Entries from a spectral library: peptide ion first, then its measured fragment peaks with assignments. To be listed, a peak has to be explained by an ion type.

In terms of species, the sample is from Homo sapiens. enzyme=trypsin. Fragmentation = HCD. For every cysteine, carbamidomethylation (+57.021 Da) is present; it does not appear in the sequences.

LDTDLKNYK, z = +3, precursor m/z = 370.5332
129.102 635 y1-18
130.086 183 y1-17
136.076 135 immonium Y
147.113 280 y1
201.123 315 a2
229.118 254 b2
310.176 175 y2
314.098 252 int DTD-18
332.109 287 int DTD
333.203 597 y5^2+
382.205 45 y6-17^2+
390.716 270 y6^2+
406.210 71 y3-18
407.190 83 y3-17
424.219 570 y3
432.235 109 y7-18^2+
441.240 558 y7^2+
445.193 84 b4
471.257 56 int DLKN
489.748 216 y8-18^2+
490.244 240 y8-17^2+
498.753 999 y8^2+
534.304 119 y4-18
535.288 90 y4-17
552.314 604 y4
665.397 433 y5
763.402 72 y6-17
780.424 553 y6
Confidence in the match: firm, 99%

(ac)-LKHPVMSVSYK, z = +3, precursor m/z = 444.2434
110.071 414 immonium H
129.102 304 y1-18
130.086 226 y1-17
136.076 471 immonium Y
147.113 382 y1
274.138 100 int SVS
284.196 188 b2
309.190 80 b5^2+
310.175 330 y2
334.186 67 int HPV
397.208 560 y3
403.244 303 b3-18
421.255 999 b3
455.737 152 y8^2+
496.275 199 y4
524.265 68 y9^2+
583.307 592 y5
589.381 61 a5
617.378 300 b5
696.339 71 y6-18
714.348 952 y6
748.414 84 b6
813.415 179 y7
817.437 86 b7-18
835.449 68 b7
910.467 398 y8
1003.543 63 b9-18
Confidence in the match: firm, 98%

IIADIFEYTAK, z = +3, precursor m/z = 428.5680
102.055 93 immonium E
120.081 999 immonium F
129.103 155 y1-18
130.086 83 y1-17
136.076 123 immonium Y
147.113 153 y1
157.134 18 int IA-28
185.129 18 int IA
187.071 17 int AD
199.181 252 a2
200.139 40 y2-18
201.124 106 y2-17
218.150 158 y2
227.176 196 b2
229.119 31 int DI
233.165 21 int IF-28
237.124 18 int YT-28
247.108 72 int YT-18
249.123 28 int FE-28
261.160 32 int IF
265.118 45 int YT
275.103 29 int EY-18
277.119 41 int FE
293.113 21 int EY
298.214 30 b3
300.156 212 int IAD
301.189 11 y3-18
319.198 130 y3
376.148 46 int EYT-18
385.244 74 a4
394.162 17 int EYT
413.240 252 b4
464.252 22 y4-18
482.261 172 y4
498.329 33 a5
526.326 28 b5
593.296 81 y5-18
611.304 141 y5
758.372 48 y6
Confidence in the match: firm, 99%

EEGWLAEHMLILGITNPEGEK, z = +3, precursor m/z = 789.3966
102.055 108 a1
104.053 70 immonium M
110.072 104 immonium H
129.102 144 y1-18
130.087 102 y1-17
143.118 139 int LG-28
147.113 195 y1
159.092 257 immonium W
171.113 99 int LG
199.180 97 int LI-28
215.139 76 int IT
216.096 59 int TN
227.103 79 int PE
227.175 69 int LI
231.098 205 a2
241.083 220 b2-18
244.110 118 int GW
259.092 126 b2
284.124 59 int PEG
284.197 63 int ILG
316.114 72 b3
333.177 175 y3
338.146 73 int AEH
413.165 95 int PEGE
451.231 57 int LAEH
484.184 183 b4-18
541.264 66 y5-18
559.272 646 y5
597.264 62 b5-18
598.771 58 b10^2+
673.315 241 y6
774.363 591 y7
887.445 195 y8
934.400 103 b8-18
944.468 999 y9
1057.553 376 y10
1065.443 134 b9-18
1083.459 96 b9
1170.639 93 y11
1178.530 170 b10-18
1196.541 174 b10
1291.612 117 b11-18
1309.625 124 b11
Confidence in the match: firm, 99%